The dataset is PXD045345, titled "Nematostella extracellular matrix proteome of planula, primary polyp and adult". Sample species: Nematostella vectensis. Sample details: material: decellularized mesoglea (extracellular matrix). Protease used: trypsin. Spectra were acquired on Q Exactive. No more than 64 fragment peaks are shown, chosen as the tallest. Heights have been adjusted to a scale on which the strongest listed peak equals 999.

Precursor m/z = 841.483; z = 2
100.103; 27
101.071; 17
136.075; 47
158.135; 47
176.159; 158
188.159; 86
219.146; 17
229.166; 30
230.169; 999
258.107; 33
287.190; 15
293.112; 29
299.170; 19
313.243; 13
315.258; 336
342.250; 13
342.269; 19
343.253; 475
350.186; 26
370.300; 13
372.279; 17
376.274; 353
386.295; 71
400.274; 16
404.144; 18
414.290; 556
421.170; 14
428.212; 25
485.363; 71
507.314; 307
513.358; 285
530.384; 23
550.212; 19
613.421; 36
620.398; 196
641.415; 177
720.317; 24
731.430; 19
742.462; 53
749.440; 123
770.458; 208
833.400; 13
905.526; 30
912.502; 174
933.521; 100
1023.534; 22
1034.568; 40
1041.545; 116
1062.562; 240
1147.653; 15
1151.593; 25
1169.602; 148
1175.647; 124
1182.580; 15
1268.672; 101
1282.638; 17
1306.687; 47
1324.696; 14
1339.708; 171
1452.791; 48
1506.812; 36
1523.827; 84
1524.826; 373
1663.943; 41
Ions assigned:
y1 +K(tmt) 376.27
y2 +M 507.31
y3 +I 620.40
y4 +E 749.44
y5 +Y 912.50
y6 +E 1041.55
y7 +Q 1169.60
y8 +V 1268.67
y9 +A 1339.71
b1 +(tmt)-I 343.25
b2 +A 414.29
b3 +V 513.36
b4 +Q 641.42
b5 +E 770.46
b6 +Y 933.52
b7 +E 1062.56
b8 +I 1175.65
b9 +M 1306.69
y4-H2O 731.43
y6-H2O 1023.53
y7-H2O 1151.59
a1 315.26
a2 386.30
a3 485.36
a4 613.42
a5 742.46
a6 905.53
a7 1034.57
a8 1147.65
int(QE) 258.11
int(EY) 293.11
int(AVQ) 299.17
int(QEY) 421.17
int(AVQE) 428.21
int(QEYE) 550.21
Imm-Q 101.07
Imm-Y 136.08
cleaved tag 230.17
ID: (tmt)-IAVQEYEIMK(tmt)
Certainty: very strong, 99%
Other possibilities: n/a
Formula: C71[13C]8H130N14[15N]2O21S; Theoretical neutral mass: 1680.9526 Da; Share of listed intensity explained: 83%; Bonds covered: 9 of 9; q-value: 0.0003; Protein's organism: Nematostella vectensis; Neutral mass: 1680.951 Da; Stretches of unproven order: none